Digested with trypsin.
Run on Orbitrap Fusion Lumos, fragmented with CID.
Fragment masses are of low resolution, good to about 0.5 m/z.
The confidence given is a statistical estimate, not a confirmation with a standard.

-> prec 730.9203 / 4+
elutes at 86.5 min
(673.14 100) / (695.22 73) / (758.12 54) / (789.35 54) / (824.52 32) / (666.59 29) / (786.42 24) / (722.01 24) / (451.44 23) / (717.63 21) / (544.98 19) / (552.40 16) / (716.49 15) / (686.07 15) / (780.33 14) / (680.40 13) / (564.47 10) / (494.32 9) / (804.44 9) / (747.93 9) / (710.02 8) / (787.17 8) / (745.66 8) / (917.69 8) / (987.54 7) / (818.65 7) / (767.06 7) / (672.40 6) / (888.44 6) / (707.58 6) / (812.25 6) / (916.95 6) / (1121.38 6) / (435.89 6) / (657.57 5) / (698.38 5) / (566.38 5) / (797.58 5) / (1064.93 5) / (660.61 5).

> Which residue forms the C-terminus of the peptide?
Lysine, K.

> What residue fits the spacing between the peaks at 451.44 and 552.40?
The match is threonine (T): gap 100.96, residue mass 101.05.

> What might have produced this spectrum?
(+304.21)-PVQTSAVTGQASTGPVTQIIQTK(+304.21)
Chance of being right: 0.99
Lower-ranked matches: none found

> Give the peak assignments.
451.44  y1
552.40  y2
680.40  y3
666.59  y9^2
695.22  y10^2
745.66  y11^2
789.35  y12^2
824.52  y13^2
916.95  y15^2
987.54  b7
494.32  b7^2
544.98  b8^2
673.14  b11^2
716.49  b12^2
767.06  b13^2
1064.93  b19^2
1121.38  b20^2
707.58  b12-H2O^2
758.12  b13-H2O^2
786.42  b14-H2O^2